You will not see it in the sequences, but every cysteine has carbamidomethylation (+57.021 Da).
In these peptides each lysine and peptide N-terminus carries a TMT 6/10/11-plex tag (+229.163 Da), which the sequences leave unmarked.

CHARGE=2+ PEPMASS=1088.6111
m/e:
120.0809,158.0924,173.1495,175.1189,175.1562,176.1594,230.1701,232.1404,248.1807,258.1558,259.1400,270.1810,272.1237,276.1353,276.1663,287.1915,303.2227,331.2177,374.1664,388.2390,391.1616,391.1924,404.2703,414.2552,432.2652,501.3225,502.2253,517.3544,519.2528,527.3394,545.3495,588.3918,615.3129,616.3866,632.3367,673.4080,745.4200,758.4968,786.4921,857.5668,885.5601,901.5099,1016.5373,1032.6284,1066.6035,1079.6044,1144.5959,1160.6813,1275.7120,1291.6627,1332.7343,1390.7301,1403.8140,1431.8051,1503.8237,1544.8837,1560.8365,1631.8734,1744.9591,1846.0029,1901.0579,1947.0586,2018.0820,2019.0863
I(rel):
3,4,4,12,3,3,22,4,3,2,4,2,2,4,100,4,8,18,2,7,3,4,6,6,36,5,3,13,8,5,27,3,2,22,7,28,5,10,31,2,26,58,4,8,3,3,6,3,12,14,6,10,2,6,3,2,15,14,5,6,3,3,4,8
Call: TTIAGLVFQDGVILGADTR, probability 0.99
Mods: only the fixed ones | Formula: C94[13C]4H163N24[15N]O30 | Calculated mass: 2175.2102 Da | Cleavages seen: 17 of 18 | From protein: Proteasome subunit beta type-10 (PSMB10, P40306) | Residues: 40-58 | Organism: Homo sapiens | Precursor neutral mass: 2175.208 Da | Specificity: one end was not made by the enzyme
Assigned peaks: F immonium = 120.0809, y1-17 = 158.0924, y1 = 175.1189, cleaved tag = 230.1701, y2-18 = 258.1558, y2-17 = 259.1400, internal GLV = 270.1810, internal DGV = 272.1237, internal FQ = 276.1353, y2 = 276.1663, a1 = 303.2227, b1 = 331.2177, y3-17 = 374.1664, internal FQD = 391.1616, y3 = 391.1924, a2 = 404.2703, b2-18 = 414.2552, b2 = 432.2652, y5-17 = 502.2253, a3 = 517.3544, y5 = 519.2528, b3-18 = 527.3394, b3 = 545.3495, a4 = 588.3918, y6-17 = 615.3129, b4 = 616.3866, y6 = 632.3367, b5 = 673.4080, y7 = 745.4200, a6 = 758.4968, b6 = 786.4921, a7 = 857.5668, b7 = 885.5601, y9 = 901.5099, y10 = 1016.5373, b8 = 1032.6284, precursor-18^2 = 1079.6044, y11 = 1144.5959, b9 = 1160.6813, b10 = 1275.7120, y12 = 1291.6627, b11 = 1332.7343, y13 = 1390.7301, a12 = 1403.8140, b12 = 1431.8051, y14 = 1503.8237, b13 = 1544.8837, y15 = 1560.8365, y16 = 1631.8734, y17 = 1744.9591, y18 = 1846.0029, b17 = 1901.0579

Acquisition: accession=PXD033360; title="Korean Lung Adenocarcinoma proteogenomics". Species sampled: Homo sapiens. Conditions of this sample: material: lung tissue; clinical group: never-smoker lung adenocarcinoma without EGFR or ALK alteration; extract: tryptic peptides, high-pH reversed-phase fraction, global proteome; fraction: 10. Peptides were produced with trypsin as the protease. Precursors were fragmented using HCD; instrument: Q Exactive.